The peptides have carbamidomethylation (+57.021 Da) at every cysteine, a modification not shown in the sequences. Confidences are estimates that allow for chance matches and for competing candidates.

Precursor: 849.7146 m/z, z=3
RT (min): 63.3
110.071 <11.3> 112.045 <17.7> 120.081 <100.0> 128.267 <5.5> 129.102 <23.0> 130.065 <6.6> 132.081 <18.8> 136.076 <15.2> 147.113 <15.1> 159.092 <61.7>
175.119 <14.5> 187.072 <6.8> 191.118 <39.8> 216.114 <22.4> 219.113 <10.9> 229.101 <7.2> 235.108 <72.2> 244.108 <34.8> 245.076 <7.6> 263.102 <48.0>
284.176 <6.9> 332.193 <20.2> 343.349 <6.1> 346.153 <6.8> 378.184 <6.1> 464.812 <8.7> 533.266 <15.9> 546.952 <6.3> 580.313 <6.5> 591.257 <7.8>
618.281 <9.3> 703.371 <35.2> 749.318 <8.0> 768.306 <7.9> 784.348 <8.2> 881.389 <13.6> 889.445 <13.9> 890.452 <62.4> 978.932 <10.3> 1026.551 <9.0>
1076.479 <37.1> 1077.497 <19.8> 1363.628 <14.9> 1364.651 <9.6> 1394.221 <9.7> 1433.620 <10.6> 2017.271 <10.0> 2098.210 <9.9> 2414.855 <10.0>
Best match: AFGWEPPEFCHLPMVMGNDGQK
Conf.: probable
Modified residues: only the fixed ones; Formula: C114H163N29O32S3; Matched intensity: 39%; Cleavages seen: 7 of 21; Neutral mass: 2546.122 Da; Residues the ladder does not order: A1-F2, G3-E5, P6-L12, P13-V15, G17-D19, G20-Q21
Peak labels: 110.071 -> imm. H, 120.081 -> imm. F, 129.102 -> y1-H2O, 147.113 -> y1, 159.092 -> imm. W, 191.118 -> a2, 219.113 -> b2, 332.193 -> y3, 591.257 -> b5, 618.281 -> y6, 749.318 -> y7, 768.306 -> PPEFCH internal, 784.348 -> PEFCHL internal, 978.932 -> y17 2+, 1076.479 -> y10

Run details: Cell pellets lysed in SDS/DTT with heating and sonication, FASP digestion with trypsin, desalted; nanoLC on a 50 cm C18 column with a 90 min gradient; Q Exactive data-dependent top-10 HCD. Digestion enzyme: trypsin. Note that the instrument was Q Exactive.